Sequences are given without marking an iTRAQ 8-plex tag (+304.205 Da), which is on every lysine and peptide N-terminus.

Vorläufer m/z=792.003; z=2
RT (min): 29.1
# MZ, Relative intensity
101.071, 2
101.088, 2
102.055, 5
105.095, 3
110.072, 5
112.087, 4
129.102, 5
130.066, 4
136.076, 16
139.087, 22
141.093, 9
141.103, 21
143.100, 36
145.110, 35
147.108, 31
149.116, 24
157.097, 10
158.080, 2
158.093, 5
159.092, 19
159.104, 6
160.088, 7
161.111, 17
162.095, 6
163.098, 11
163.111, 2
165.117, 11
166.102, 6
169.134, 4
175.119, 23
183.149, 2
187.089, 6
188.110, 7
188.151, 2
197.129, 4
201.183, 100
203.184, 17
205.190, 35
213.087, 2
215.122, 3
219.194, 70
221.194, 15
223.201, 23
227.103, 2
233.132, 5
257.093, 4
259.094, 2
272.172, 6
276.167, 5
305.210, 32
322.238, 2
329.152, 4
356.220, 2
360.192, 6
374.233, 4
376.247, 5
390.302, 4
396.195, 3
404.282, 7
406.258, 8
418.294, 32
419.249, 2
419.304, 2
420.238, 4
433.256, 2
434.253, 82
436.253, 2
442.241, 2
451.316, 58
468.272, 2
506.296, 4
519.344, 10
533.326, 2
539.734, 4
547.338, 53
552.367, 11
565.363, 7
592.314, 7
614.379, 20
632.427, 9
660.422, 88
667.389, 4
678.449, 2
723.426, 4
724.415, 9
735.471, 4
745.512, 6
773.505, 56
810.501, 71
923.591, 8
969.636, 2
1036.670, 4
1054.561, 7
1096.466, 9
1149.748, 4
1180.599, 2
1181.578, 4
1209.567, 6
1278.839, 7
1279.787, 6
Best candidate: EILLPVYK (50%); alternatively EILIPVYK (50%)
The sequence fits with Ile and with Leu.
Measured neutral mass: 1581.991 Da
Identified fragments, taking the likeliest candidate: 451.316 y1, 614.379 y2, 810.501 y4, 923.591 y5, 1036.670 y6, 1149.748 y7, 434.253 b1, 547.338 b2, 660.422 b3, 773.505 b4, 969.636 b6, 406.258 a1, 519.344 a2, 632.427 a3, 745.512 a4, 360.192 int. PVY, 102.055 imm E, 136.076 imm Y, 305.210 cleaved tag

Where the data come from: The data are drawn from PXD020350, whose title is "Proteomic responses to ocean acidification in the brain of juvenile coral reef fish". Sample: Acanthochromis polyacanthus. Recorded for this sample: material: whole brain; time: juvenile, 5 weeks old; extract: protein, tryptic peptides, SCX fractionated; mixed channels: control and elevated CO2 (short-term, long-term, inter-generational) for sensitive and tolerant parental phenotypes. Digestion: trypsin. Instrument for these spectra: Q Exactive HF.